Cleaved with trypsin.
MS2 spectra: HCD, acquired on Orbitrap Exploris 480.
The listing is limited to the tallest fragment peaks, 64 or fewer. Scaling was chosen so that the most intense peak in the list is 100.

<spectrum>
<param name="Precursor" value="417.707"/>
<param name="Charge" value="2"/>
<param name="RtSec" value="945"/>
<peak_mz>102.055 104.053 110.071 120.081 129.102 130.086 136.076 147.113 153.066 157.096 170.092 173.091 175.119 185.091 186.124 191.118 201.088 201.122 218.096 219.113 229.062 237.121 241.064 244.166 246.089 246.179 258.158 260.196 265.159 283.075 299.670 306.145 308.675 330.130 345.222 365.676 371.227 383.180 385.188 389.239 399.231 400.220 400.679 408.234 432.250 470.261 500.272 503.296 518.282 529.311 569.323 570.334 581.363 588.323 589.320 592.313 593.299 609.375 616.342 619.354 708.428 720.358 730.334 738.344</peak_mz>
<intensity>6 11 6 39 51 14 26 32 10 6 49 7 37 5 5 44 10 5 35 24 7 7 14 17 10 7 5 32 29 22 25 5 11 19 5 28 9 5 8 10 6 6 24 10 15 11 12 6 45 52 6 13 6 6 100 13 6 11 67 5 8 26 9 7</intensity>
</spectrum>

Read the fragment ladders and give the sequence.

Neutral mass 833.399 Da (precursor m/z 417.707, 2+).

y series, C-terminal residue first, counted from water plus a proton (19.018):
y1 147.113: +128.095 = K
y2 260.196: +113.083 = L/I
y3 389.239: +129.043 = E
y4 518.282: +129.043 = E
y5 589.320: +71.038 = A
y6 720.358: +131.038 = M
Subtracting the last y ion from MH+: 114.05 = N

This spectrum was matched to NMAEELK, which has a computed mass of 833.395 Da. Caveat: nothing in these steps tells L from I.

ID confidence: 99%
Peak assignments:
| m/z | ion |
|---|---|
| 102.055 | Imm-E |
| 104.053 | Imm-M |
| 129.102 | y1-H2O |
| 130.086 | y1-NH3 |
| 147.113 | y1 |
| 218.096 | a2 |
| 229.062 | b2-NH3 |
| 246.089 | b2 |
| 260.196 | y2 |
| 330.130 | int. AEE |
| 371.227 | y3-H2O |
| 389.239 | y3 |
| 500.272 | y4-H2O |
| 518.282 | y4 |
| 589.320 | y5 |
| 720.358 | y6 |